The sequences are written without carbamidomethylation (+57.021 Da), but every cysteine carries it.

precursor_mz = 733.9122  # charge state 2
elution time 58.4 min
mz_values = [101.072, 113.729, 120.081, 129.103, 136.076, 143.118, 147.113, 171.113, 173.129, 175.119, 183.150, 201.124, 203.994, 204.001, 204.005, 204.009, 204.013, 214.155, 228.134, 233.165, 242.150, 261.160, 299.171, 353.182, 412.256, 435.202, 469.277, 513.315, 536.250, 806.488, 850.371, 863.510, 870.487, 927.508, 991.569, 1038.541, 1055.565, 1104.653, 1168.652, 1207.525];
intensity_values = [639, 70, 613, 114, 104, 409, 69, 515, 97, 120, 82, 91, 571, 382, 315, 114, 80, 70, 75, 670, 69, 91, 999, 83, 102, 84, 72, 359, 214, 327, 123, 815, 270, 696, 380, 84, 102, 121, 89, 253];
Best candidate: AVQLQGPIM(+15.99)PIQR
Est. probability: 99%
Modified residues: oxidation on M9
Intensity explained: 58%
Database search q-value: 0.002
Precursor neutral mass: 1465.810 Da
Labelled peaks: 299.171 b_3, 863.510 y_8-CH4SO, 927.508 y_8, 101.072 imm. Q, 171.113 b_2, 143.118 a_2, 991.569 y_9-CH4SO, 513.315 y_4, 806.488 y_7-CH4SO, 870.487 y_7, 1104.653 y_10-CH4SO, 175.119 y_1, 412.256 b_4, 1055.565 y_9, 1168.652 y_10, 1038.541 y_9-NH3, 469.277 int VQLQ

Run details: Peptides were produced with trypsin as the protease. Measured on Q Exactive.